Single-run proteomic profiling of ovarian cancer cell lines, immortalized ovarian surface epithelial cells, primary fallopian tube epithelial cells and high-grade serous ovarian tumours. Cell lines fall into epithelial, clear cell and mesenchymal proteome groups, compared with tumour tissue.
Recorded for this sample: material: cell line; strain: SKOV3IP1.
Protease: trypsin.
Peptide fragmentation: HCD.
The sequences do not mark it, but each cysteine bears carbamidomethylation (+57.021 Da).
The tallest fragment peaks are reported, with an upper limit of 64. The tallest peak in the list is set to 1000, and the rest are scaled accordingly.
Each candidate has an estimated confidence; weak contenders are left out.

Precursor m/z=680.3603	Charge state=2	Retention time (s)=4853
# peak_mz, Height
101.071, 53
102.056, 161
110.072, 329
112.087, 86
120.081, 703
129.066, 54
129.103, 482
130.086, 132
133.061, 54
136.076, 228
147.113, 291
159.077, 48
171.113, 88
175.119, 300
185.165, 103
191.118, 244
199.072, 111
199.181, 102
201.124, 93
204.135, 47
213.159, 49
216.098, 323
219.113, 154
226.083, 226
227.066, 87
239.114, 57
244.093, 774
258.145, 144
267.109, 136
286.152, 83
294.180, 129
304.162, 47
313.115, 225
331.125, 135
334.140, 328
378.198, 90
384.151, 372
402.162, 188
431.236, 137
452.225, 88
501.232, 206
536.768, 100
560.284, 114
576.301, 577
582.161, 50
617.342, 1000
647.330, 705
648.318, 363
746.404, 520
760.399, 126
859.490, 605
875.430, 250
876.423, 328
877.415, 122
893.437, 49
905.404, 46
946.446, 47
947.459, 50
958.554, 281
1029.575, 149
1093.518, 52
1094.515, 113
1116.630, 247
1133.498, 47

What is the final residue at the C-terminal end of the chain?
Lysine, symbol K.

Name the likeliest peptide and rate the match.
* NESAVIVAPTSSGK [99%]

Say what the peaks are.
b2 at 244.09, y7 at 647.33, y9 at 859.49, y6 at 576.30, y8 at 746.40, y1-H2O at 129.10, b4-H2O at 384.15, a2 at 216.10, y1 at 147.11, y10 at 958.55, y12 at 1116.63, b2-H2O at 226.08, b3-H2O at 313.12, b5 at 501.23, b4 at 402.16, Imm-E at 102.06, int. SAV at 258.15, b3 at 331.13, y1-NH3 at 130.09, int. VI-CO at 185.17, y4 at 378.20, int. AV at 171.11, b2-NH3 at 227.07, int. VI at 213.16, int. SA at 159.08, y2 at 204.14

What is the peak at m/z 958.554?
m/z 958.554 is identified as y10, representing the last 10 residues (VIVAPTSSGK), charge 1+.